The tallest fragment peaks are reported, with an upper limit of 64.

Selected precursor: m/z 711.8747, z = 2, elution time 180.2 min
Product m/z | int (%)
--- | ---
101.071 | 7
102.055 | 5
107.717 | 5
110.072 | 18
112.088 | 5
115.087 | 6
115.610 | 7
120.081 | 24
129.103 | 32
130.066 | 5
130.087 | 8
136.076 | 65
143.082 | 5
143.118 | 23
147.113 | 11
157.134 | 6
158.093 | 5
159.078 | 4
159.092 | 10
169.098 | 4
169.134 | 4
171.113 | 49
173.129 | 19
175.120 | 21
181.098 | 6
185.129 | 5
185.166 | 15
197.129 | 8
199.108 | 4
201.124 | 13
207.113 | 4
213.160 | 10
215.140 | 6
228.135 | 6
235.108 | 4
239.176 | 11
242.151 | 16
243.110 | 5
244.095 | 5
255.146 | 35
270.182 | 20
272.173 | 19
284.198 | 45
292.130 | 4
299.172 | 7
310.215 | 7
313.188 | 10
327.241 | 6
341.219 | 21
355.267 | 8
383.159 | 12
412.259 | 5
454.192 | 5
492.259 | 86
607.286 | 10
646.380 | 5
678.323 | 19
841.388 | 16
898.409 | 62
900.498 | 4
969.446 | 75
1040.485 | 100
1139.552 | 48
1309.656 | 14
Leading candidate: IGIVAAGYADGYPR (0.99)
Chemical formula: C65H99N17O19; Backbone bonds with an ion: 12 of 13; Neutral mass: 1421.735 Da; Residues whose order the peaks leave open: G11-Y12
Ion assignments:
112.088,immonium R-NH3
115.087,internal AA-CO
136.076,immonium Y
143.082,internal AA
143.118,a2
158.093,y1-NH3
171.113,b2
175.120,y1
185.166,internal IV-CO
207.113,internal YA-CO
213.160,internal IV
235.108,internal YA
242.151,internal VAA
244.095,internal ADG
255.146,y2-NH3
270.182,internal GIV
272.173,y2
284.198,b3
292.130,internal AGY
299.172,internal VAAG
341.219,internal GIVA
492.259,y4
607.286,y5
678.323,y6
841.388,y7
898.409,y8
969.446,y9
1040.485,y10
1139.552,y11
1309.656,y13

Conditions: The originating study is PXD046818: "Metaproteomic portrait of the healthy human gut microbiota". Sample conditions: organism: human gut metagenome; material: feces; clinical group: healthy. The sample was digested using trypsin. Which instrument and fragmentation? orbitrap and HCD.